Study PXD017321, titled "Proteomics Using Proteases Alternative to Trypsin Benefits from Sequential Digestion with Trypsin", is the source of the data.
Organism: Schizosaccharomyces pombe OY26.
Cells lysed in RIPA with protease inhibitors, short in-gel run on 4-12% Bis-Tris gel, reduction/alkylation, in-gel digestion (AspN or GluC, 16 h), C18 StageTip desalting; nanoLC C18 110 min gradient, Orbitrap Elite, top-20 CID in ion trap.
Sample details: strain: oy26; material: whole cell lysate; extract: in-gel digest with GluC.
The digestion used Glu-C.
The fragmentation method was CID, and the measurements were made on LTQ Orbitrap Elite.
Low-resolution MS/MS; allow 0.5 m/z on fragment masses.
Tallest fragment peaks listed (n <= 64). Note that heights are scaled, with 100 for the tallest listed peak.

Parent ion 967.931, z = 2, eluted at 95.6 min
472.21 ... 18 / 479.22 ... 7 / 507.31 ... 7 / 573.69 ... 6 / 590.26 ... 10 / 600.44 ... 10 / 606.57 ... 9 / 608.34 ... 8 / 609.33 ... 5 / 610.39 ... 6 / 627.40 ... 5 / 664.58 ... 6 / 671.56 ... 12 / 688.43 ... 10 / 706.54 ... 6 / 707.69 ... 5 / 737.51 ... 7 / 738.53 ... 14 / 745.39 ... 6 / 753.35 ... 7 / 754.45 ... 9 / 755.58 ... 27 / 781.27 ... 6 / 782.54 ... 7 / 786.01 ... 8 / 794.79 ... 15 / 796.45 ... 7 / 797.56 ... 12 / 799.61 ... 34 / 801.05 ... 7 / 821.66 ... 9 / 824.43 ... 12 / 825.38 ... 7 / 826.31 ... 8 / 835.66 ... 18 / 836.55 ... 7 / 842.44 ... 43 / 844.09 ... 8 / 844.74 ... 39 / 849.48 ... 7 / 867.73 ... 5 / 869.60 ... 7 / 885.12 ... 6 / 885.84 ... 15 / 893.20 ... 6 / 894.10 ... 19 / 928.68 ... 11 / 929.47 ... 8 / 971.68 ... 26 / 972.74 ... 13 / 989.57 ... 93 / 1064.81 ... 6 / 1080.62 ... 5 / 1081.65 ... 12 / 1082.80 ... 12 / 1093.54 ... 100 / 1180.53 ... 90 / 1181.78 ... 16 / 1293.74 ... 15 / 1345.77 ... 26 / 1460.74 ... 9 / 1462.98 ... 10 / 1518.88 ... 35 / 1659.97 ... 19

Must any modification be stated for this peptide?
Yes, specifically carbamidomethylation on C11.

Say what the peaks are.
y5	590.26
y6-H2O	671.56
b7-H2O	737.51
b7-NH3	738.53
b7	755.58
b8-H2O	824.43
b8	842.44
y7	849.48
b9-H2O	971.68
b9-H2O 13C	972.74
b9	989.57
y9	1093.54
y10	1180.53
y11	1293.74
b12	1345.77
b13	1460.74
y13	1518.88
b15	1659.97

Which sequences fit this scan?
QSSNPQLSFPC(+57.02)VDQAQE (0.99)

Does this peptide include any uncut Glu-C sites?
No.

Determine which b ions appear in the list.
b7, b8, b9, b12, b13 and b15.